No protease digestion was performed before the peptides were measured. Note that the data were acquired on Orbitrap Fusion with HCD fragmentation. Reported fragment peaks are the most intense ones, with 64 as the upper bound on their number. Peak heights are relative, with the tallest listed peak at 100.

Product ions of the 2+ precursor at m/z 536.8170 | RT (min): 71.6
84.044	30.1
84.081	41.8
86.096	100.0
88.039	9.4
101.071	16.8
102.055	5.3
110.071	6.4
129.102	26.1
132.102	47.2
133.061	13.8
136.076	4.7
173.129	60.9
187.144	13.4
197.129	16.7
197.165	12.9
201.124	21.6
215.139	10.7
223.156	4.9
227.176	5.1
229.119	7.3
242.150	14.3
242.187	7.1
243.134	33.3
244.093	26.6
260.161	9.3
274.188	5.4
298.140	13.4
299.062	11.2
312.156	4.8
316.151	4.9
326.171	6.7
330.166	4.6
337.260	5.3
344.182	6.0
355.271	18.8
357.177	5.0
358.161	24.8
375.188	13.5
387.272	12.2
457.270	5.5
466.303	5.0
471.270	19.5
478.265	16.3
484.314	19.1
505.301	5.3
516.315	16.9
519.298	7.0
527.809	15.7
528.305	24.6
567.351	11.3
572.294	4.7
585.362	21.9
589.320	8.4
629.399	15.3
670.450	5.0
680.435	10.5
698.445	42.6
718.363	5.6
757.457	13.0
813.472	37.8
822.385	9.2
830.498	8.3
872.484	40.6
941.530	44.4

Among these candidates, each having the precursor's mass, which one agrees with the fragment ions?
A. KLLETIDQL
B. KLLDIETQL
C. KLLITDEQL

Final answer: A, KLLETIDQL.

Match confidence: 0.99
Fragment ions:
86.096 Imm-L/I
132.102 y1
941.530 b8
698.445 b6
84.081 Imm-K-NH3
813.472 b7
243.134 y2-NH3
84.044 Imm-E-H2O
244.093 internal DQ
358.161 y3-NH3
528.305 precursor-NH3++
585.362 b5
201.124 internal ID-CO
471.270 b8++
484.314 b4
355.271 b3
101.071 Imm-Q
197.129 internal TI-H2O
527.809 precursor-H2O++
242.150 y2-H2O
375.188 y3
187.144 internal TI-CO
567.351 b5-H2O
215.139 internal TI
680.435 b6-H2O
88.039 Imm-D
260.161 y2
589.320 y5
229.119 internal ID
242.187 b2
326.171 internal LET-H2O
344.182 internal LET
718.363 y6
457.270 internal LLET
102.055 Imm-E
337.260 b3-H2O
227.176 internal LL
357.177 y3-H2O
466.303 b4-H2O
670.450 a6
312.156 internal TID-H2O
572.294 y5-NH3
330.166 internal TID